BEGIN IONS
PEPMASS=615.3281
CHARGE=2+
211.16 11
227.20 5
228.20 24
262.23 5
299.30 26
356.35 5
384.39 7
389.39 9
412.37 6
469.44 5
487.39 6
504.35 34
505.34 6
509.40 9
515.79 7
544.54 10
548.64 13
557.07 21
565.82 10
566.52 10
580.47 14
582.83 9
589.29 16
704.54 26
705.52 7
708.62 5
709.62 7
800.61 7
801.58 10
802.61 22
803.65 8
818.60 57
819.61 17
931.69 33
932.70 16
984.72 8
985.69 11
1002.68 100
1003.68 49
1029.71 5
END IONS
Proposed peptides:
1) VQALNTVNQS(+27.99)K (prob. 90%)
Modified residues: formylation on S10
Calculated monoisotopic mass: 1228.6412 Da
Precursor error: +0.4 ppm
Intensity explained: 79%
From protein: SH3 and PX domain-containing protein 2A (SH3PXD2A, Q5TCZ1)
Position in protein: 933-943
Protein's organism: Homo sapiens
Measured neutral mass: 1228.642 Da
Stretches of unproven order: T6-V7, N8-Q9, S10-K11
Peak labels: y2 262.23, y4 504.35, y6 704.54, y7 818.60, y8 931.69, y9 1002.68, y10++ 565.82, b2 228.20, b3 299.30, b4 412.37, y4-NH3 487.39, y7-H2O 800.61, y7-NH3 801.58, y9-H2O 984.72, y9-NH3 985.69, y10-H2O++ 557.07, b2-NH3 211.16, b5-NH3 509.40, b7-H2O 708.62, b7-NH3 709.62, a4 384.39, y4 isotope 505.34, y6 isotope 705.52, y7 isotope 819.61, y8 isotope 932.70, y9 isotope 1003.68

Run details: The sample is from Homo sapiens. Recorded for this sample: strain: MDA-MB-231; material: cells; extract: avidin pulldown of biotinylated proteins. Proteolytic enzyme: trypsin. Recorded on LTQ Orbitrap Velos. Low-resolution MS/MS; allow 0.5 m/z on fragment masses.